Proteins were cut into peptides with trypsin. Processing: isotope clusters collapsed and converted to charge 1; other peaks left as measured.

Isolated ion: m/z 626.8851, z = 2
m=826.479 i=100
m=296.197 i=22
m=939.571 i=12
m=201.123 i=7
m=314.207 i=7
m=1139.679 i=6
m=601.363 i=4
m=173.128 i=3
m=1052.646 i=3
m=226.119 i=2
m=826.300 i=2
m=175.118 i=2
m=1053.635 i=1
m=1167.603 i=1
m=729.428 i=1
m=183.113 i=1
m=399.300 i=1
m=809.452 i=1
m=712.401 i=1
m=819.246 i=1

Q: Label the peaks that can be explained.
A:
m/z 175.118: y1 +R
m/z 601.363: y5
m/z 729.428: y6 +Q
m/z 826.479: y7 +P
m/z 939.571: y8 +L
m/z 1052.646: y9 +I
m/z 1139.679: y10 +S
m/z 201.123: b2 +IS
m/z 314.207: b3 +I
m/z 712.401: y6-NH3
m/z 809.452: y7-NH3
m/z 183.113: b2-H2O
m/z 296.197: b3-H2O
m/z 173.128: a2
m/z 226.119: int PQ

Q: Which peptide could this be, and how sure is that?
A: ISILPQLEALR 0.99

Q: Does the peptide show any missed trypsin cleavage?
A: No missed cleavages.

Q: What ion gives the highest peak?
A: Peak m/z 826.479 -> y7: the last 7 residues (PQLEALR), charge 1+.

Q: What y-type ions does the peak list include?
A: y1, y5, y6, y7, y8, y9 and y10.

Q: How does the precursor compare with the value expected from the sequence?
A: Calculated m/z: 626.8848; error: +0.5 ppm.